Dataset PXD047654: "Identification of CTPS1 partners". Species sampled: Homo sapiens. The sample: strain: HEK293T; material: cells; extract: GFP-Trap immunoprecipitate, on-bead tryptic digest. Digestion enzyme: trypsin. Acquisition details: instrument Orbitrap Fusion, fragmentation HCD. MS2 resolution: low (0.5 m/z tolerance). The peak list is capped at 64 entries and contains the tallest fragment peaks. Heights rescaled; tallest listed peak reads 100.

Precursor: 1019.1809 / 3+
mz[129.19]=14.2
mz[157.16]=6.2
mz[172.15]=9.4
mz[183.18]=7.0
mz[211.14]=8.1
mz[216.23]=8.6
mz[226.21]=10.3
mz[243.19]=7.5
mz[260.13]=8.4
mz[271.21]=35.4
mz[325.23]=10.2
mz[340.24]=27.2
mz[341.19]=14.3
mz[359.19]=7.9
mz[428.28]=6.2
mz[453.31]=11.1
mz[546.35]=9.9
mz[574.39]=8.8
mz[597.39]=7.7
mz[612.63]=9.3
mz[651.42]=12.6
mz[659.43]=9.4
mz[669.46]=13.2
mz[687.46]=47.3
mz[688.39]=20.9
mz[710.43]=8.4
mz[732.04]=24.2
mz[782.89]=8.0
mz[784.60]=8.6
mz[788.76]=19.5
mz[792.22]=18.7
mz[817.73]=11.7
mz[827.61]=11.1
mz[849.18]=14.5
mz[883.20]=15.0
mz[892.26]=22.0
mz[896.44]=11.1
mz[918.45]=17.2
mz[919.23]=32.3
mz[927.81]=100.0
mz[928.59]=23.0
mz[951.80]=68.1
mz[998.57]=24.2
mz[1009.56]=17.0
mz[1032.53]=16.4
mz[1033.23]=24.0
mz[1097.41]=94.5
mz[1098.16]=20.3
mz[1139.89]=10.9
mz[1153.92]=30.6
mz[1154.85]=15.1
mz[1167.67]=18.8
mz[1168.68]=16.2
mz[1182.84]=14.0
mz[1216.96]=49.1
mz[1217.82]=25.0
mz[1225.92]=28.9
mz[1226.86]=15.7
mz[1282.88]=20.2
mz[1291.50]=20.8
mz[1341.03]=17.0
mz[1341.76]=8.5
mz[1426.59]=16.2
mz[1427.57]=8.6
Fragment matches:
ion	m/z
b3-NH3	243.19
b3	260.13
b5-H2O	428.28
b6	574.39
b20+++	651.42
b7-H2O	669.46
b7	687.46
b7 isotope	688.39
b22+++	732.04
b8	784.60
b24+++	788.76
b16++	792.22
b25+++	817.73
b18-H2O++	883.20
b18++	892.26
b19++	927.81
b21++	1032.53
b22++	1097.41
b23++ or b12	1153.92
b25-H2O++	1216.96
b25++	1225.92
b13	1282.88
b26++	1291.50
b27++	1341.03
b29++	1426.59
Proposed sequence: GDSVSKLPKGPSENGELSAPLELGSMVNGVS
ID confidence: 99%
PTMs: none; Elemental formula: C129H215N35O48S; Error: +1.0 ppm; Matched intensity: 51%; Backbone bonds with an ion: 16 of 30; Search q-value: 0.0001; Protein: RNA-binding protein FXR2 (FXR2, P51116); Observed mass: 3054.521 Da; Residues whose order the peaks leave open: G1-S3, V4-K6, K9-E13, N14-E16, L17-S18, L23-G24, N28-G29, V30-S31